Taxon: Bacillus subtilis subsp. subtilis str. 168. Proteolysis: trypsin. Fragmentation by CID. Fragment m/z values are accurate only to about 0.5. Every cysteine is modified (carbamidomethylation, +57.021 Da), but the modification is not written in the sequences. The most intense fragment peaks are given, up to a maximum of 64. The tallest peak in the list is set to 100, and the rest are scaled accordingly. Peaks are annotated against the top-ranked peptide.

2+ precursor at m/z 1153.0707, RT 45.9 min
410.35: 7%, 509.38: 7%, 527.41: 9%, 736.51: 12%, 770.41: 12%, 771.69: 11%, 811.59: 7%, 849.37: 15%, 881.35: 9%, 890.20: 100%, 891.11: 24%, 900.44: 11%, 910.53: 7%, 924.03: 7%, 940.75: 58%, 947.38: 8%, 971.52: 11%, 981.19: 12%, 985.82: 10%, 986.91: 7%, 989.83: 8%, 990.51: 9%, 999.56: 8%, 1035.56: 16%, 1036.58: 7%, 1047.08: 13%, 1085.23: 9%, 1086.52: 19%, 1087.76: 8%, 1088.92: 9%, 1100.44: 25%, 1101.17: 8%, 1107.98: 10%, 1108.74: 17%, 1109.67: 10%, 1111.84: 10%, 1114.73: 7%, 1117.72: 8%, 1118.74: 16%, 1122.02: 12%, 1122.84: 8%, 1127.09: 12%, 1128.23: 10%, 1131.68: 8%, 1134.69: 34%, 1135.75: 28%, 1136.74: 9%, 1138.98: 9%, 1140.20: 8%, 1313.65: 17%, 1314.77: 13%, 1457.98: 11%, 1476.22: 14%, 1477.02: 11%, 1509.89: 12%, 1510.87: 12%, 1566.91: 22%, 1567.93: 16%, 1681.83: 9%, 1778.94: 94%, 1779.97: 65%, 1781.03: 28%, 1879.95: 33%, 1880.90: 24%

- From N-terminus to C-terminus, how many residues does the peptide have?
  It contains 21 residues.

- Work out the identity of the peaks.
  y(6) (736.51) | y(7) +I (849.37) | y(9) +AD (1035.56) | y(11) +YD (1313.65) | y(13) +PV (1509.89) | y(14) +G (1566.91) | y(15) +D (1681.83) | y(16) +P (1778.94) | y(16)++ (890.20) | y(17) +T (1879.95) | y(17)++ (940.75) | b(5) (527.41) | y(18)-H2O++ (981.19) | b(5)-H2O (509.38) | y(9) M+1 (1036.58) | y(11) M+1 (1314.77) | y(13) M+1 (1510.87) | y(14) M+1 (1567.93) | y(16) M+1 (1779.97) | y(17) M+1 (1880.90)

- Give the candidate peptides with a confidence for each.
  VNIVTPDGPVYDADIEM(+15.99)VSVR
Certainty: 99%

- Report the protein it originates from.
  ATP synthase epsilon chain (atpC, P37812), residues 6 to 26.

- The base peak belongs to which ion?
  The ion observed at m/z 890.20 is y(16)++. It represents the last 16 residues (PDGPVYDADIEMVSVR), charge 2+.

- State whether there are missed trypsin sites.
  No.

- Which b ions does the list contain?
  b5.